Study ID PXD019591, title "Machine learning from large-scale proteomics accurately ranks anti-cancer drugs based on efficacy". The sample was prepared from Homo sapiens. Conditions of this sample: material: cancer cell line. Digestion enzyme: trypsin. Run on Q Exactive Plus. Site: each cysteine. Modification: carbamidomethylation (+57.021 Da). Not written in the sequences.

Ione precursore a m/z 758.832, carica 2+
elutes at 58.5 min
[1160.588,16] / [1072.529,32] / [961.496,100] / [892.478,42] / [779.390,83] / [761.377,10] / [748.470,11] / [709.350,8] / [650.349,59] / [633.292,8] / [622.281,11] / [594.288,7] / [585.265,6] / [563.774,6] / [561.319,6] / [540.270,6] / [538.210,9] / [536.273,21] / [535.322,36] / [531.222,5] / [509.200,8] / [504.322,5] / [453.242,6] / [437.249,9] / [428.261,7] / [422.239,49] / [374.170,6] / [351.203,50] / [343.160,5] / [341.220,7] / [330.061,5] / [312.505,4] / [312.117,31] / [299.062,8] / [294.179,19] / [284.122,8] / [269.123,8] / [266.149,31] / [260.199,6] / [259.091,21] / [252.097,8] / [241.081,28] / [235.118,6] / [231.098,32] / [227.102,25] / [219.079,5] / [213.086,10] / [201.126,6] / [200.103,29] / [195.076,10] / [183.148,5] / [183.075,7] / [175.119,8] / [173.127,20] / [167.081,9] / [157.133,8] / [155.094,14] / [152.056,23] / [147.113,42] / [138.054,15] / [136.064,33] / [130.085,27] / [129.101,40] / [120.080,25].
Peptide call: EEAQS[Phospho]LEDLAGFK
P(correct): 99%
Matched intensity: 62%; Cleavages seen: 9 of 12; Protein: Proliferation marker protein Ki-67 (MKI67, P46013); Organism: Homo sapiens; Measured neutral mass: 1515.649 Da; Residues the ladder does not order: A3-S5
Ions assigned: 147.11 y1+, 294.18 y2+, 351.20 y3+, 422.24 y4+, 535.32 y5+, 650.35 y6+, 779.39 y7+, 892.48 y8+, 259.09 b2+, 129.10 y1-H2O+, 130.09 y1-NH3+, 761.38 y7-H2O+, 961.50 y9-H3PO4+, 585.27 y10-H2O++, 1160.59 y11-H3PO4+, 241.08 b2-H2O+, 312.12 b3-H2O+, 231.10 a2+, 200.10 int AQ, 120.08 F immonium